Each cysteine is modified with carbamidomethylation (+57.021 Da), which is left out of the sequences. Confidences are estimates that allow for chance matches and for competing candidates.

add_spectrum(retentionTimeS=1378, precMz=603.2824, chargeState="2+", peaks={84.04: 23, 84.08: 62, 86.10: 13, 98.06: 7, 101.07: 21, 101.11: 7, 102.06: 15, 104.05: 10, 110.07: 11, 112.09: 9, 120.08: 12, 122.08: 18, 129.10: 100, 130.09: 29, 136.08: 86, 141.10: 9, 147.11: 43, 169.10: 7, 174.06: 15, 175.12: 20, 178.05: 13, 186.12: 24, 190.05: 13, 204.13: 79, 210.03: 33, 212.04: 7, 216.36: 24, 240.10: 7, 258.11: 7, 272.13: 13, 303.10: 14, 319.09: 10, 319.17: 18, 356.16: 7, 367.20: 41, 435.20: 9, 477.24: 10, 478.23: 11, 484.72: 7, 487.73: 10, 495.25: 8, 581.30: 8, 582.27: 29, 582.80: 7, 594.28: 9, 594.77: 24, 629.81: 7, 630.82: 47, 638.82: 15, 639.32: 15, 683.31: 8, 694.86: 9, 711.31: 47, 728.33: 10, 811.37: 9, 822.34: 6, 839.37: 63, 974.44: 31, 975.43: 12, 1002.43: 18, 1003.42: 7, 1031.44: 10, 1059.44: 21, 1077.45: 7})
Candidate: RDYFEQYGK (prob. 99%)
PTMs: none; Molecular formula: C55H76N14O17; Backbone bonds with an ion: 7 of 8; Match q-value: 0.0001; Termini: one end was not made by the enzyme; Order taken from the database: R1-D2
Peak labels:
m/z 147.11: y1 +K
m/z 204.13: y2 +G
m/z 367.20: y3 +Y
m/z 495.25: y4 +Q
m/z 272.13: b2 +RD
m/z 435.20: b3 +Y
m/z 582.27: b4 +F
m/z 711.31: b5 +E
m/z 356.16: b5(2+)
m/z 839.37: b6 +Q
m/z 1002.43: b7 +Y
m/z 1059.44: b8 +G
m/z 129.10: y1-H2O
m/z 130.09: y1-NH3
m/z 186.12: y2-H2O
m/z 478.23: y4-NH3
m/z 1031.44: y8-H2O
m/z 822.34: b6-NH3
m/z 811.37: a6
m/z 974.44: a7
m/z 594.28: precursor-H2O(2+)
m/z 594.77: precursor-NH3(2+)
m/z 240.10: int EQ-H2O
m/z 258.11: int EQ
m/z 84.04: immonium E-H2O
m/z 84.08: immonium K-NH3
m/z 101.07: immonium Q
m/z 101.11: immonium K
m/z 102.06: immonium E
m/z 112.09: immonium R-NH3
m/z 120.08: immonium F
m/z 136.08: immonium Y

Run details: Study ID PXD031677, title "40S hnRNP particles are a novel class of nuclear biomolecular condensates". Organism: Homo sapiens. The protein sample was treated with trypsin for digestion.